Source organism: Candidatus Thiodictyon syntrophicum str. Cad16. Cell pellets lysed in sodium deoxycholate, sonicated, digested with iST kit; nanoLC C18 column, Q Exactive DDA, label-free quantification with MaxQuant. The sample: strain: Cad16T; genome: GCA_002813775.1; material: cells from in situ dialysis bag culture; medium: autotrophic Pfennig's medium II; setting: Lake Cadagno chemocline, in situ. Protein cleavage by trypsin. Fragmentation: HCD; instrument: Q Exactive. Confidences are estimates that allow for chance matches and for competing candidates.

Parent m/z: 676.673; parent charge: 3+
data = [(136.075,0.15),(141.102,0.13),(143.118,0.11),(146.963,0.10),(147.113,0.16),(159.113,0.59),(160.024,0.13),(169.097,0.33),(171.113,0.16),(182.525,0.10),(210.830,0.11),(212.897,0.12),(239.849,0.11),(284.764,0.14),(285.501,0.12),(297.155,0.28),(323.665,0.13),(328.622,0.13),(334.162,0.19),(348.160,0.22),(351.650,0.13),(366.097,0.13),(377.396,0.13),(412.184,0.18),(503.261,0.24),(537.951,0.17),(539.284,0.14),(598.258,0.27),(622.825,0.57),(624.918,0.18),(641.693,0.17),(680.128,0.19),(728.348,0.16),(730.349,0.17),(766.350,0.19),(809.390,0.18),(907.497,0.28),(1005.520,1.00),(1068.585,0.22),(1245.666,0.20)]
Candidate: SVPAQDWPAAPVYRPMDK
Confidence in the match: 90%
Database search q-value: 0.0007 | From protein: Sulfur globule protein CV1 (THSYN_28710, A0A2K8UGC3) | Taxon: Candidatus Thiodictyon | Order taken from the database: S1-W7, P8-A10, P11-V12, R14-D17
What each peak is:
| m/z | ion |
|---|---|
| 1005.520 | y8 |
| 159.113 | a2 |
| 622.825 | y11^2 |
| 169.097 | b2-H2O |
| 297.155 | internal-PAQ |
| 598.258 | internal-PAQDW |
| 503.261 | y8^2 |
| 766.350 | b7-H2O |
| 809.390 | y6 |
| 412.184 | internal-PAQD |
| 147.113 | y1 |
| 136.075 | Imm-Y |
| 323.665 | y5^2 |